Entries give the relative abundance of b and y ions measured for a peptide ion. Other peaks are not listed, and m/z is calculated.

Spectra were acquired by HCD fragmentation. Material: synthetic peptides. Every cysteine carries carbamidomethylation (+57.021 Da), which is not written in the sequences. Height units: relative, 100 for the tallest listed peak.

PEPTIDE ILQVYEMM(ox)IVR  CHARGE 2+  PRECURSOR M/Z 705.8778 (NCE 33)
957.4532:100 y7; 355.2340:75 b3; 1056.5216:66 y8
227.1754:44 b2; 794.3899:36 y6; 175.1190:35 y1
665.3473:34 y5; 1184.5802:31 y9; 274.1874:12 y2
387.2714:10 y3; 534.3068:10 y4; 454.3024:9 b4
479.2303:6 y7²⁺; 1297.6643:4 y10

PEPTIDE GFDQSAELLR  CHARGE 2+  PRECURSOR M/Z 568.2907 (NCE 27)
688.3988:100 y6; 931.4843:71 y8; 601.3668:50 y5
205.0972:39 b2; 816.4574:34 y7; 530.3297:27 y4
320.1241:23 b3; 401.2871:18 y3; 175.1190:15 y1
288.2030:14 y2; 466.2458:9 y8²⁺; 448.1827:6 b4
408.7323:5 y7²⁺; 535.2147:5 b5; 539.7800:3 y9²⁺
606.2518:2 b6; 735.2944:1 b7; 848.3785:1 b8
961.4625:1 b9

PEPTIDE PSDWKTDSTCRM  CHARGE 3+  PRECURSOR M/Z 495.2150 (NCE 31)
693.7925:100 y11²⁺; 870.3444:65 y7; 654.2698:47 y5
592.7630:38 y9²⁺; 769.2968:35 y6; 650.2764:26 y10²⁺
499.7233:25 y8²⁺; 300.1190:24 b3; 466.1901:14 y3
567.2378:14 y4; 185.0921:12 b2; 415.6876:12 b7²⁺
998.4394:9 y8; 486.1983:8 b4; 150.0583:6 y1
358.1741:5 b6²⁺; 614.2933:5 b5; 307.6503:4 b5²⁺
459.2036:3 b8²⁺; 306.1594:2 y2; 667.7933:2 b11²⁺
435.6758:1 y7²⁺

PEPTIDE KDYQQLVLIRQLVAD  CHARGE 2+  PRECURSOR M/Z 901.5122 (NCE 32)
927.5622:100 y8; 1026.6306:97 y9; 1139.7147:72 y10
701.3940:67 y6; 749.9407:56 b12²⁺; 1267.7732:56 y11
799.4749:54 b13²⁺; 814.4781:51 y7; 693.3986:46 b11²⁺
875.4622:36 b7; 244.1292:28 b2; 776.3937:28 b6
407.1925:26 b3; 834.9934:26 b14²⁺; 1558.8951:23 y13
988.5462:21 b8; 1395.8318:21 y12; 1673.9221:21 y14
629.3693:18 b10²⁺; 663.3097:18 b5; 535.2511:13 b4
1101.6302:13 b9; 205.0819:10 y2; 1257.7313:8 b10
1498.8740:5 b12; 134.0448:3 y1; 304.1503:3 y3

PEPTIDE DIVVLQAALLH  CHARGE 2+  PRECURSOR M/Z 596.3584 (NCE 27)
328.1867:100 b3; 229.1183:82 b2; 765.4617:77 y7
864.5302:60 y8; 427.2551:46 b4; 652.3777:37 y6
524.3191:28 y5; 963.5986:27 y9; 382.2449:18 y3
156.0768:17 y1; 453.2820:17 y4; 383.2345:14 y7²⁺
269.1608:12 y2; 482.3029:12 y9²⁺; 540.3392:9 b5
739.4349:4 b7; 432.7687:3 y8²⁺; 810.4720:3 b8
326.6925:2 y6²⁺; 668.3978:2 b6

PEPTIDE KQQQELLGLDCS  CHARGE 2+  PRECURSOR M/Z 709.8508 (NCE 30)
266.0805:100 y2; 868.4887:75 b7; 381.1075:47 y3
755.4046:46 b6; 1153.6212:46 b10; 925.5101:45 b8
1038.5942:38 b9; 551.2130:22 y5; 664.2971:21 y6
642.3206:18 b5; 385.2194:9 b3; 257.1608:8 b2
463.2587:8 b8²⁺; 513.2780:6 b4; 378.2060:5 b6²⁺
494.1915:4 y4; 777.3811:4 y7; 106.0499:3 y1
519.8007:3 b9²⁺; 657.3295:3 b11²⁺

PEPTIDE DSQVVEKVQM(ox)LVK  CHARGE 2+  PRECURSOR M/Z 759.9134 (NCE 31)
331.1248:100 b3; 430.1932:100 b4; 1089.6337:77 y9
990.5652:69 y8; 147.1128:54 y1; 733.4277:38 y6
861.5226:31 y7; 580.7844:23 b10²⁺; 634.3593:23 y5
702.4000:23 y12²⁺; 885.4677:23 b8; 1188.7020:23 y10
203.0663:15 b2; 246.1812:15 y2; 529.2617:15 b5
545.3204:15 y9²⁺; 1013.5262:15 b9; 1160.5616:15 b10
1372.7141:15 b12; 506.3007:8 y4; 594.8547:8 y10²⁺
658.8840:8 y11²⁺

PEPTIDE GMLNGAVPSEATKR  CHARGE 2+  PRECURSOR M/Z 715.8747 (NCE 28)
788.4261:100 y7; 887.4945:23 y8; 1015.5531:15 y10
1129.5961:14 y11; 621.8437:10 y12²⁺; 565.3016:9 y11²⁺
958.5316:7 y9; 189.0692:6 b2; 302.1533:6 b3
175.1190:5 y1; 643.3232:5 b7; 394.7167:4 y7²⁺
416.1962:4 b4; 508.2802:4 y10²⁺; 544.2548:3 b6
444.2509:2 y8²⁺; 475.2987:1 y4

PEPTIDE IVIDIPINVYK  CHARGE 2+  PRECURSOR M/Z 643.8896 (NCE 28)
213.1598:100 b2; 733.4243:53 y6; 1074.6194:48 y9
441.2708:29 b4; 961.5353:24 y8; 846.5084:11 y7
326.2438:7 b3; 310.1761:5 y2; 423.7578:4 y7²⁺
554.3548:4 b5; 523.2875:3 y4; 537.8134:3 y9²⁺
1173.6877:3 y10; 147.1128:2 y1; 367.2158:2 y6²⁺
409.2445:2 y3; 636.3715:1 y5

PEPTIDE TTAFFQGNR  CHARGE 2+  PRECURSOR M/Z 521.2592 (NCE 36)
839.4158:100 y7; 621.3104:85 y5; 768.3787:68 y6
474.2419:39 y4; 346.1833:28 y3; 203.1026:25 b2
274.1397:8 b3; 940.4636:5 y8; 289.1619:1 y2

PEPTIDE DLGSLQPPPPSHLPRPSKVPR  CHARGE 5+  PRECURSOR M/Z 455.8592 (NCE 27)
554.6581:100 y15³⁺; 522.3072:55 y14³⁺; 489.9563:46 y13³⁺
734.4308:33 y13²⁺; 685.9044:18 y12²⁺; 782.9572:13 y14²⁺
229.1183:10 b2; 373.1718:10 b4; 468.7905:9 y8²⁺
457.6053:6 y12³⁺; 486.2558:6 b5; 286.1397:4 b3
525.3326:3 y9²⁺; 167.1165:2 y4³⁺; 614.3144:2 b6
637.3780:2 y11²⁺; 593.8620:1 y10²⁺; 683.4199:1 y6

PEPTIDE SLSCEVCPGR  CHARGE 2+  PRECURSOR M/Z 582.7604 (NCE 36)
964.3975:100 y8; 717.3348:61 y6; 489.2238:58 y4
588.2922:58 y5; 329.1932:51 y3; 877.3655:39 y7
201.1234:35 b2; 175.1190:10 y1; 288.1554:6 b3
439.1864:5 y7²⁺; 232.1404:4 y2; 448.1860:3 b4